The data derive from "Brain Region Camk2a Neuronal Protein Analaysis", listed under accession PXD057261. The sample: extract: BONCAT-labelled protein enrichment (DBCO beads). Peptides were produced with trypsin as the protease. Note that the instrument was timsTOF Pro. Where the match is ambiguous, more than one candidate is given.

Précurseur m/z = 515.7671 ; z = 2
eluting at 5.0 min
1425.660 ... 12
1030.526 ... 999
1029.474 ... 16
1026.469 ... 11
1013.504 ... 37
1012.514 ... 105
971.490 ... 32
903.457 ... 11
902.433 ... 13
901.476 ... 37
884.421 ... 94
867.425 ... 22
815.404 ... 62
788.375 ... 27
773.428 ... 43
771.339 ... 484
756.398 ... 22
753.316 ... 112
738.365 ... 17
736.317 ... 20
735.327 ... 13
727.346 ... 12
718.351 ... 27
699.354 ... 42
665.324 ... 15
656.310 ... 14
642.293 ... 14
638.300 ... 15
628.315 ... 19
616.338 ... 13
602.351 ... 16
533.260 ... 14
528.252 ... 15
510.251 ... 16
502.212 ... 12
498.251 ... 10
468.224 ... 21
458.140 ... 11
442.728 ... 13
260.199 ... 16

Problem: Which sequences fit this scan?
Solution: {"EQNRQDIK": 0.99}

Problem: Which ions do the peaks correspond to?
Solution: 1030.526 [p], 771.339 [b6], 753.316 [b6-H2O], 884.421 [b7], 773.428 [y6], 901.476 [y7], 756.398 [y6-NH3], 628.315 [a5], 260.199 [y2], 638.300 [b5-H2O], 528.252 [b4], 656.310 [b5], 442.728 [y7-NH3(2+)]

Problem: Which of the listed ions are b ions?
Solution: b4, b5, b6 and b7.

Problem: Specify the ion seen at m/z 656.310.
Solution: The peak at m/z 656.310 is b5: the first 5 residues (EQNRQ), charge 1+.